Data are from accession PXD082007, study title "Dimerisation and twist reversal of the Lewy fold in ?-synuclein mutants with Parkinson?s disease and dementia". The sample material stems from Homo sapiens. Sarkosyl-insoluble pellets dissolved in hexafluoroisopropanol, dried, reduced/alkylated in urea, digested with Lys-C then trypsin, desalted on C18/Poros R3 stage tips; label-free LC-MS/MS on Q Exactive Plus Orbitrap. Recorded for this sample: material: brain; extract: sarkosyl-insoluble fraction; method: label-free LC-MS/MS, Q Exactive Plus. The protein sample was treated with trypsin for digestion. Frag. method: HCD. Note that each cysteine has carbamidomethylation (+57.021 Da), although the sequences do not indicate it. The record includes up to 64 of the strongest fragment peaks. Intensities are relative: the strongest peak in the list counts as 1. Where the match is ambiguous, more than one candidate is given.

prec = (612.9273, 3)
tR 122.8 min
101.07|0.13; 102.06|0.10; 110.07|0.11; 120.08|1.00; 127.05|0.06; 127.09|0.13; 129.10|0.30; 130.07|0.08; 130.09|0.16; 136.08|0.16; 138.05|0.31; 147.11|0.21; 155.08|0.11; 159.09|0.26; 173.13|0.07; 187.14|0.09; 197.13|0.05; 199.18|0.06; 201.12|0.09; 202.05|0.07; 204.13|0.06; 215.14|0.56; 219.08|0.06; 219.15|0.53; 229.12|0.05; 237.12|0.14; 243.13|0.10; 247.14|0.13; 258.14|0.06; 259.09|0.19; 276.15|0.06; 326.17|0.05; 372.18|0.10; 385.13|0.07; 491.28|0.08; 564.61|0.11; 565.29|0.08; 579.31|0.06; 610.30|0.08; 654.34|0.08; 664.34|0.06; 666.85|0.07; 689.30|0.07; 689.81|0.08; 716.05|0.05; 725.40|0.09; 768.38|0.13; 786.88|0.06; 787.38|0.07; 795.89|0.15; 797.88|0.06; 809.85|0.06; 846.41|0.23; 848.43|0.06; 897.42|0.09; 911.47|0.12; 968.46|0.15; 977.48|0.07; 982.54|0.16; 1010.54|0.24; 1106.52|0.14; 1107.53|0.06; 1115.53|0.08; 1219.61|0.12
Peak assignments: y1 +K (147.11), y4 +MGR (491.28), y5 +Y (654.34), y6 +N (768.38), y7 +E (897.42), y8 +A (968.46), y9 +F (1115.53), y13++ (809.85), b2 +AM[Oxidation] (219.08), y1-H2O (129.10), y1-NH3 (130.09), b2-CH4SO (155.08), imm E (102.06), imm F (120.08), imm Y (136.08), imm W (159.09)
Candidate peptides:
1. AM[Oxidation]DSDWFAENYMGRK, 99%
Modifications: oxidation on M2 | Formula: C79H113N21O26S2 | Calculated monoisotopic mass: 1835.7607 Da | Error: -0.3 ppm | Matched intensity: 35% | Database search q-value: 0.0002 | From protein: Trifunctional enzyme subunit beta, mitochondrial (HADHB, P55084) | Position in protein: 392-406 | Organism: Homo sapiens | Order taken from the database: A1-M2, D3-W6, M12-R14